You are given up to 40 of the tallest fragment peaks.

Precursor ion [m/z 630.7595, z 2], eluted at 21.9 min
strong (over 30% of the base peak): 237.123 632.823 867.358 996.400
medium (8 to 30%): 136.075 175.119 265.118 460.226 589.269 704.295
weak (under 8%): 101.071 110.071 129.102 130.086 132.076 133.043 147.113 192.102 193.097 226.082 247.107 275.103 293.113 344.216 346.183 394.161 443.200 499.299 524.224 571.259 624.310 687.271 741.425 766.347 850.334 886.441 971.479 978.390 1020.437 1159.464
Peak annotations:
136.075	imm. Y
175.119	y1
237.123	a2
247.107	b2-H2O
265.118	b2
275.103	int YE-H2O
293.113	int YE
346.183	y3
394.161	b3
443.200	y4-NH3
460.226	y4
571.259	y5-H2O
589.269	y5
687.271	y6-NH3
704.295	y6
850.334	y7-NH3
867.358	y7
978.390	y8-H2O
996.400	y8
1159.464	y9
Candidate sequences:
1) TYEYDENGNR | confident, 99%
Modifications: none
Explained intensity: 73%
Backbone bonds with an ion: 8 of 9

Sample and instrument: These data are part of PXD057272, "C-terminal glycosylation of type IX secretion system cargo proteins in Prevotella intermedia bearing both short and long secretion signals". The sample was sourced from Prevotella intermedia ATCC 25611 = DSM 20706. Sample conditions: strain: ATCC 25611; medium: brain-heart infusion and tryptic soy broth with hemin, vitamin K and cysteine; time: 24 h growth. Cleaved with trypsin. Spectra from Orbitrap Fusion Lumos.